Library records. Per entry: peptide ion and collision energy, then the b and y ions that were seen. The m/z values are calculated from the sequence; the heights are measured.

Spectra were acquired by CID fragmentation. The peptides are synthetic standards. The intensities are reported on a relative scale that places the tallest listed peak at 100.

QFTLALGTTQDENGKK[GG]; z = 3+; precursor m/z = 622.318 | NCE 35
261.156 Th / 11 y1
276.134 Th / 3 b2
345.182 Th / 2 y5++
377.182 Th / 1 b3
389.251 Th / 2 y2
402.696 Th / 3 y6++
446.272 Th / 12 y3
490.266 Th / 1 b4
517.249 Th / 12 y8++
560.315 Th / 14 y4
561.303 Th / 7 b5
567.773 Th / 8 y9++
596.284 Th / 100 y10++
674.387 Th / 4 b6
688.344 Th / 74 y12++
689.358 Th / 18 y5
731.409 Th / 1 b7
744.886 Th / 17 y13++
795.410 Th / 25 y14++
802.899 Th / 1 b15++
804.385 Th / 18 y6
832.456 Th / 2 b8
868.944 Th / 3 y15++
932.443 Th / 7 y7
933.504 Th / 5 b9
1033.491 Th / 2 y8

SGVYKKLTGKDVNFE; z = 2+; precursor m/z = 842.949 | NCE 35
244.129 Th / 1 b3
295.129 Th / 4 y2
407.193 Th / 5 b4
409.172 Th / 2 y3
508.240 Th / 3 y4
531.819 Th / 4 b10++
535.287 Th / 4 b5
589.332 Th / 3 b11++
623.267 Th / 2 y5
638.867 Th / 14 b12++
639.856 Th / 7 y11++
663.382 Th / 11 b6
695.888 Th / 35 b13++
721.388 Th / 11 y12++
751.362 Th / 9 y6
769.422 Th / 100 b14++
770.922 Th / 5 y13++
776.466 Th / 19 b7
799.433 Th / 3 y14++
808.384 Th / 22 y7
877.514 Th / 18 b8
909.431 Th / 24 y8
934.536 Th / 6 b9
1022.515 Th / 22 y9
1062.631 Th / 16 b10
1150.610 Th / 29 y10
1177.658 Th / 14 b11
1276.726 Th / 18 b12
1278.705 Th / 7 y11
1390.769 Th / 2 b13
1441.769 Th / 2 y12

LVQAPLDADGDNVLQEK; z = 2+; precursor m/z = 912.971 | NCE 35
276.155 Th / 1 y2
341.218 Th / 11 b3
404.214 Th / 5 y3
412.255 Th / 15 b4
509.308 Th / 2 b5
517.298 Th / 10 y4
616.366 Th / 2 y5
622.392 Th / 4 b6
707.346 Th / 28 y13++
730.409 Th / 7 y6
737.419 Th / 6 b7
742.865 Th / 13 y14++
806.894 Th / 36 y15++
808.456 Th / 8 b8
845.436 Th / 3 y7
856.429 Th / 2 y16++
902.458 Th / 14 y8
923.483 Th / 2 b9
980.505 Th / 1 b10
1017.485 Th / 17 y9
1088.522 Th / 19 y10
1095.532 Th / 4 b11
1203.549 Th / 16 y11
1209.575 Th / 2 b12
1308.643 Th / 8 b13
1316.633 Th / 4 y12
1413.686 Th / 100 y13
1421.727 Th / 7 b14
1484.723 Th / 25 y14
1549.786 Th / 6 b15
1678.828 Th / 2 b16

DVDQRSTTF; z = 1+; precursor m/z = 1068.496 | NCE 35
611.315 Th / 2 y5
614.289 Th / 4 b5
701.321 Th / 1 b6
739.373 Th / 100 y6
854.400 Th / 2 y7
903.417 Th / 2 b8
953.469 Th / 30 y8